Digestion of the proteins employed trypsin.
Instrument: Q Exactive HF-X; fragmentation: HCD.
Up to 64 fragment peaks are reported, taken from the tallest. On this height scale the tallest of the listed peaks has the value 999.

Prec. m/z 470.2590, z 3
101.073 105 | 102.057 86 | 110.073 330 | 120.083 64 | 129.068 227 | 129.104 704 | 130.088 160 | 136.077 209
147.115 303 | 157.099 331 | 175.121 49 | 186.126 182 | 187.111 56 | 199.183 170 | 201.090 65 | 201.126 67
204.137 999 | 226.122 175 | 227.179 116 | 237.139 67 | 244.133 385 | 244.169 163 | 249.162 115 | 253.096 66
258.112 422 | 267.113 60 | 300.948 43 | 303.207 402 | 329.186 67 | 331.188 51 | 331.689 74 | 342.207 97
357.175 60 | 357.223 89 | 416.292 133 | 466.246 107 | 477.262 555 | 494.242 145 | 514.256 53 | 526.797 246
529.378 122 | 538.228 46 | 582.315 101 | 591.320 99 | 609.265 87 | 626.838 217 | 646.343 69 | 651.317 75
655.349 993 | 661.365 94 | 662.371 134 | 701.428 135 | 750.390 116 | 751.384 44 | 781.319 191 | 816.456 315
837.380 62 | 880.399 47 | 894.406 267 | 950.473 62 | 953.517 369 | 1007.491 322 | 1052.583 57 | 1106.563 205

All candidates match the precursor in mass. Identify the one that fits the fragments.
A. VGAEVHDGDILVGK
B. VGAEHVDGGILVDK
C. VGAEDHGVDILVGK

Selected: A, VGAEVHDGDILVGK. Matched b and y ions stand at 16 for A, 11 for B and 14 for C.

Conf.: 99%
Ions assigned: [(101.073, "int GA-28"), (102.057, "imm(E)"), (110.073, "imm(H)"), (129.068, "int GA"), (129.104, "a2"), (130.088, "y1-17"), (147.115, "y1"), (157.099, "b2"), (186.126, "y2-18"), (187.111, "y2-17"), (199.183, "int IL-28"), (201.090, "int AE"), (204.137, "y2"), (227.179, "int IL"), (237.139, "int VH"), (253.096, "int HD"), (258.112, "int GAE"), (303.207, "y3"), (342.207, "int DIL"), (416.292, "y4"), (477.262, "y9(2+)"), (526.797, "y10(2+)"), (529.378, "y5"), (582.315, "y11-18(2+)"), (591.320, "y11(2+)"), (626.838, "y12(2+)"), (646.343, "y13-18(2+)"), (655.349, "y13(2+)"), (701.428, "y7"), (816.456, "y8"), (953.517, "y9"), (1052.583, "y10"), (1106.563, "b11")]